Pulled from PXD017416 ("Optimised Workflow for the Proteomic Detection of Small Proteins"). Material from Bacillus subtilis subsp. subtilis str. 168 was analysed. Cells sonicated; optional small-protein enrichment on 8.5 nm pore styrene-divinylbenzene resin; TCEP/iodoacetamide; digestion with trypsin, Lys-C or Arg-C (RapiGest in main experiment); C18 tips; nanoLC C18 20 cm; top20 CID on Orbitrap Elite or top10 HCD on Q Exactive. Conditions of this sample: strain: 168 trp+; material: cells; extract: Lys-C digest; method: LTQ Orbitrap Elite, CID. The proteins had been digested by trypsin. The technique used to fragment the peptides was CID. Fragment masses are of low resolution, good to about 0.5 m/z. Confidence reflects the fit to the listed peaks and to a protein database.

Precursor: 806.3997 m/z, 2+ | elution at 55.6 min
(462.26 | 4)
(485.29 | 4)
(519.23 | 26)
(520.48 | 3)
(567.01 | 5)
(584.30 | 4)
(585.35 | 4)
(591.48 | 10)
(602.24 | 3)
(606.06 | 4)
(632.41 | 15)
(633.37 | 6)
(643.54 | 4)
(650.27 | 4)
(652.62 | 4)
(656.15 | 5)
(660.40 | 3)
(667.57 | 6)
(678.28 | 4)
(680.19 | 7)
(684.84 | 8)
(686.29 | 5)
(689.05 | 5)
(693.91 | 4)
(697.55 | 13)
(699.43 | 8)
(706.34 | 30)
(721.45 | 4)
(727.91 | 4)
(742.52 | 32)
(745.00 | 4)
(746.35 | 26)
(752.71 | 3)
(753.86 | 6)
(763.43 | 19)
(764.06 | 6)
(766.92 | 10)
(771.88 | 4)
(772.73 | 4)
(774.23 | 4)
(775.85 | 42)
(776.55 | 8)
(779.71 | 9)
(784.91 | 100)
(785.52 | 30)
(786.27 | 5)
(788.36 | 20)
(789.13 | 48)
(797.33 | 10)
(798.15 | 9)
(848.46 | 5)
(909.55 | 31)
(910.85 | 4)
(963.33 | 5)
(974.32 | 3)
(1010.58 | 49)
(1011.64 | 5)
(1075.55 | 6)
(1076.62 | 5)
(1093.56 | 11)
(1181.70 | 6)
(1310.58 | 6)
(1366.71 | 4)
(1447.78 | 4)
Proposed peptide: AETEK[Carbamyl]TYNIGDTVK
P(correct): 90%
Chemical formula: C68H110N18O27 | Monoisotopic mass: 1610.7788 Da | Matched intensity: 36% | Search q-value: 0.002 | Protein match: Uncharacterized protein YxkC (yxkC, P94356) | Location: 40-53 | Species: Bacillus subtilis
Annotation: 462.26 = y4, 519.23 = y5, 584.30 = b5-H2O, 591.48 = y10 2+, 602.24 = b5, 632.41 = y6, 633.37 = y6 13C, 686.29 = b6-NH3, 697.55 = y12-H2O 2+, 706.34 = y12 2+, 746.35 = y7, 797.33 = p-H2O 2+, 848.46 = b7-H2O, 909.55 = y8, 1010.58 = y9, 1011.64 = y9 13C, 1075.55 = b9-H2O, 1093.56 = b9, 1181.70 = y10, 1366.71 = b12, 1447.78 = b13-H2O